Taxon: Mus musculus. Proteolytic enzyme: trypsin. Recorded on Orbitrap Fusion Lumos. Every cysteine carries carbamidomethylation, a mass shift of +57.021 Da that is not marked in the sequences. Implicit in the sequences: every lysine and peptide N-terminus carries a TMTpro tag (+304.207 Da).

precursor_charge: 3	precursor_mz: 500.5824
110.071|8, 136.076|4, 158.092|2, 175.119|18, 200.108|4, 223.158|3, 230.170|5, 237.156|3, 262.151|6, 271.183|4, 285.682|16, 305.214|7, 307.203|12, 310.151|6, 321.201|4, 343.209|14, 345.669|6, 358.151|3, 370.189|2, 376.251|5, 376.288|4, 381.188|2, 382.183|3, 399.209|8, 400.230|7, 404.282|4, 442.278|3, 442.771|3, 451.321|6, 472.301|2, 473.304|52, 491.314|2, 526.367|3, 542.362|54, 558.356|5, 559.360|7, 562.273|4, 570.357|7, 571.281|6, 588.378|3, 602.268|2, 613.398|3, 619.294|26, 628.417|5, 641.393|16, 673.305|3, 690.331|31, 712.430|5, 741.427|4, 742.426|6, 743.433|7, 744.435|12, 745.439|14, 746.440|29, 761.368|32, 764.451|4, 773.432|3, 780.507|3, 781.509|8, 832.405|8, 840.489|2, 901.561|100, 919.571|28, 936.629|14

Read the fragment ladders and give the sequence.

Precursor (3+) at m/z 500.5824: neutral mass 1498.725 Da.

Stepping through the y ions from the C-terminus, beginning from water plus a proton (19.018):
y1 175.119: +156.101 = R
y2 262.151: +87.032 = S
y3 399.209: +137.058 = H
y4 562.273: +163.064 = Y
y5 619.294: +57.021 = G
y6 690.331: +71.037 = A
y7 761.368: +71.037 = A
y8 832.405: +71.037 = A
Remaining mass between the last y ion and MH+: 667.33 = residues left unassigned

b-ion series, N-terminus onward, starting at 1.007 (a proton):
b1 404.282: +403.275 = V with the terminal +304.21
b2 571.281: +166.999 = S(+79.97)

Joining the ladders at b 571.281 and y 832.405: 97.05 = P

The matched peptide is VS[Phospho]PAAAGYHSR, calculated mass 1498.725 Da.

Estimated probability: 99%
Peak annotations: H immonium = 110.071, Y immonium = 136.076, y1-NH3 = 158.092, y1 = 175.119, y3++ = 200.108, y2 = 262.151, intact tag = 305.214, y5++ = 310.151, y6++ = 345.669, int GYH = 358.151, a1 = 376.288, y7++ = 381.188, y3-NH3 = 382.183, y3 = 399.209, b1 = 404.282, b2-H3PO4 = 473.304, y4 = 562.273, b3-H3PO4 = 570.357, b2 = 571.281, y5-NH3 = 602.268, y5 = 619.294, b4-H3PO4 = 641.393, y6-NH3 = 673.305, y6 = 690.331, b5-H3PO4 = 712.430, y7 = 761.368, y8 = 832.405, b7-H3PO4 = 840.489